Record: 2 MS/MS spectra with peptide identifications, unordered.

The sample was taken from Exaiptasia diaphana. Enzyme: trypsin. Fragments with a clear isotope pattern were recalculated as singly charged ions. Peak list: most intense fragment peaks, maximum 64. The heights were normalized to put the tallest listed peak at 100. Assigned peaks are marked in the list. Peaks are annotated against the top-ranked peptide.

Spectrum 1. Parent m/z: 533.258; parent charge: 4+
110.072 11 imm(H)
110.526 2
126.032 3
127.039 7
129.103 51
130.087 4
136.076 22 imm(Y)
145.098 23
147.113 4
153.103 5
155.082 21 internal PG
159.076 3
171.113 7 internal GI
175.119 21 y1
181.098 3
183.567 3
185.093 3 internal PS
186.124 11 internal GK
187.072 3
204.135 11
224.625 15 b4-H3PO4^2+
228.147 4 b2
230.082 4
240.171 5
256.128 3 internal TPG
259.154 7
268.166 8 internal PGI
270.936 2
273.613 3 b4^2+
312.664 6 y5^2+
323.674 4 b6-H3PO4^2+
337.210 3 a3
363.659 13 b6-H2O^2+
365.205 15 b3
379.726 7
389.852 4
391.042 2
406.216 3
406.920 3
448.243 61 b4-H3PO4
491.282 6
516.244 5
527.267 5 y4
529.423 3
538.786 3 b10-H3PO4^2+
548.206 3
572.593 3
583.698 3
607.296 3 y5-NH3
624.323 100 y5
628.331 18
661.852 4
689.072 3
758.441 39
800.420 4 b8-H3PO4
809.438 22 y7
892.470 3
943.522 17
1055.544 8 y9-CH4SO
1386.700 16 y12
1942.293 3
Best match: RAHT(ph)PTPGIYM(ox)GKPSQHR
Estimated confidence: near certain
Could also be: none found
Measured neutral mass: 2129.003 Da

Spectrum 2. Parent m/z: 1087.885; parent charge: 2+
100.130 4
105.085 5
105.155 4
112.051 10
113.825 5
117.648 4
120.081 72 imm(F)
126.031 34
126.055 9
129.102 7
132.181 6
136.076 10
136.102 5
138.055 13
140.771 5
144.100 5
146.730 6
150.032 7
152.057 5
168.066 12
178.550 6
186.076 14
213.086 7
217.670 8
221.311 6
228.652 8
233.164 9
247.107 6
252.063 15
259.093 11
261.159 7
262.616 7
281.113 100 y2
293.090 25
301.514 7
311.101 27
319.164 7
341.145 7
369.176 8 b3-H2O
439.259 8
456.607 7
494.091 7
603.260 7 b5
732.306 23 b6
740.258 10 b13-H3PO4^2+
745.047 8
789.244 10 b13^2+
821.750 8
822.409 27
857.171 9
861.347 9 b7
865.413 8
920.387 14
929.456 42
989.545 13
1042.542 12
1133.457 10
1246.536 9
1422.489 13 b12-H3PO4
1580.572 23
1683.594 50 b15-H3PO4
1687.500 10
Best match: KEESEEES(ph)DDDM(ox)GFGLFD
Estimated confidence: very likely
Could also be: none found
Measured neutral mass: 2173.755 Da